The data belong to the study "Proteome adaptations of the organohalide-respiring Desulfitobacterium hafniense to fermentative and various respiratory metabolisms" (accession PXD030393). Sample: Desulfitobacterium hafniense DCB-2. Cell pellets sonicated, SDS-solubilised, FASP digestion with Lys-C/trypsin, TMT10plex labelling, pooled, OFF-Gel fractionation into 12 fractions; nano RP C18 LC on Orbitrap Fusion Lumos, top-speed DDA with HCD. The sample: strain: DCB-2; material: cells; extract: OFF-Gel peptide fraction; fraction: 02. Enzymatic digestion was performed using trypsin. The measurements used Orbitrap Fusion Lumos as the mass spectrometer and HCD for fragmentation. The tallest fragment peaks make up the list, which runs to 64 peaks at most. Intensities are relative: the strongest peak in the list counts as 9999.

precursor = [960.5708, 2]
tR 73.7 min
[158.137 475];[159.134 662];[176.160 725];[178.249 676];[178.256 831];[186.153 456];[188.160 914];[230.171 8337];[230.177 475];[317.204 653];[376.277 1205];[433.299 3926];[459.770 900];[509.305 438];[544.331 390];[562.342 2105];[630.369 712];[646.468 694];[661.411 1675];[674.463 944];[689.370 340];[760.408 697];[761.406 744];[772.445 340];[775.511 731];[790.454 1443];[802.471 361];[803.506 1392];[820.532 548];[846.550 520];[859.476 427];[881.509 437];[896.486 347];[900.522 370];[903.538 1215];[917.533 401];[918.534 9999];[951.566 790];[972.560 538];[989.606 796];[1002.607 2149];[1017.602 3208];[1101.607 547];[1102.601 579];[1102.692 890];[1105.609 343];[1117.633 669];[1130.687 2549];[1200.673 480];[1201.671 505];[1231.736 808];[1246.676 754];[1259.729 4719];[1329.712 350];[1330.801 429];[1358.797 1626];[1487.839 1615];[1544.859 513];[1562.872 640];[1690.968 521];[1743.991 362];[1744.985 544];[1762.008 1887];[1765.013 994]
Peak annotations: 376.277 y1; 433.299 y2; 562.342 y3; 661.411 y4; 790.454 y5; 903.538 y6; 1002.607 y7; 1117.633 y8; 1246.676 y9; 802.471 y10^2; 317.204 b1; 674.463 b2; 803.506 b3; 918.534 b4; 1017.602 b5; 509.305 b5^2; 1130.687 b6; 1259.729 b7; 630.369 b7^2; 1358.797 b8; 1487.839 b9; 1544.859 b10; 544.331 y3-18; 772.445 y5-18; 900.522 b4-18; 646.468 a2; 775.511 a3; 989.606 a5; 1102.692 a6; 1231.736 a7; 1330.801 a8; 951.566 precursor-18^2; 230.171 intact tag
Candidate: [TMT6plex]-SK[TMT6plex]EDVIEVEGK[TMT6plex]
How sure: very high, 99%
PTMs: a TMT 6/10/11-plex tag on the N-terminus, a TMT 6/10/11-plex tag on K2 and a TMT 6/10/11-plex tag on K11 | Formula: C76[13C]12H149N16[15N]3O27 | Calculated mass: 1919.1184 Da | Precursor error: +4.5 ppm | Explained intensity: 76% | Bonds covered: 10 of 10 | From protein: Translation initiation factor IF-1 (infA, Q250K9) | Position in protein: 2-12 | Protein's organism: Desulfitobacterium hafniense | Observed mass: 1919.127 Da